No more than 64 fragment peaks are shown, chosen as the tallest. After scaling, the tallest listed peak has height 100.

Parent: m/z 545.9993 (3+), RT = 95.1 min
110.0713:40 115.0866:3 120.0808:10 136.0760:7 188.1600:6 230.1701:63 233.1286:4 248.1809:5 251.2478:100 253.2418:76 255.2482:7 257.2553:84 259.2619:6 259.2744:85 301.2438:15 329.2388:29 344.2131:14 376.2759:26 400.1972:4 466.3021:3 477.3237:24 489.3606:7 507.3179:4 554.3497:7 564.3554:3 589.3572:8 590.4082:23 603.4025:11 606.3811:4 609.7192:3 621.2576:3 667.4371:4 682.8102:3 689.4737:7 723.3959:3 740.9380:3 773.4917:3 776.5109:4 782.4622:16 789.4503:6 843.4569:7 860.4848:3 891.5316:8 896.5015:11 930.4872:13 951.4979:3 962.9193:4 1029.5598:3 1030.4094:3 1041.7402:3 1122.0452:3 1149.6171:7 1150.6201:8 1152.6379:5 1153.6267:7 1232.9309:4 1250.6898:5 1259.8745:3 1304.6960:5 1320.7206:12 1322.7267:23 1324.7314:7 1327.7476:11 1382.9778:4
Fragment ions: 136.0760 Y immonium; 230.1701 tag ion; 301.2438 a_1; 329.2388 b_1; 376.2759 y_1; 477.3237 y_2; 589.3572 b_3; 590.4082 y_3; 689.4737 y_4; 776.5109 y_5; 843.4569 b_5-NH3; 860.4848 b_5; 891.5316 y_6; 930.4872 b_6-NH3; 1029.5598 b_7-NH3
Candidate: (tmt)-VPYRDSVLTK(tmt)
Confidence in the match: 99%
Other possibilities: -
Modified residues: a TMT 6/10/11-plex tag on the N-terminus and a TMT 6/10/11-plex tag on K10; Elemental formula: C69[13C]8H128N16[15N]2O20; Calculated monoisotopic mass: 1634.9761 Da; Error: -0.0 ppm; Explained intensity: 27%; Bonds covered: 8 of 9; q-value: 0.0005; Measured neutral mass: 1634.976 Da

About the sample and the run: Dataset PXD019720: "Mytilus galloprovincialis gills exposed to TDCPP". The material is from Mytilus galloprovincialis. Sample conditions: run type: fraction series; material: gills; mixed conditions: control, solvent control (acetone) and TDCPP 10 µg/L at 7 and 28 days; extract: high pH reversed-phase peptide fraction; fraction: fraction 6. Protein cleavage by trypsin. The mass spectrometer used for acquisition was LTQ Orbitrap Elite.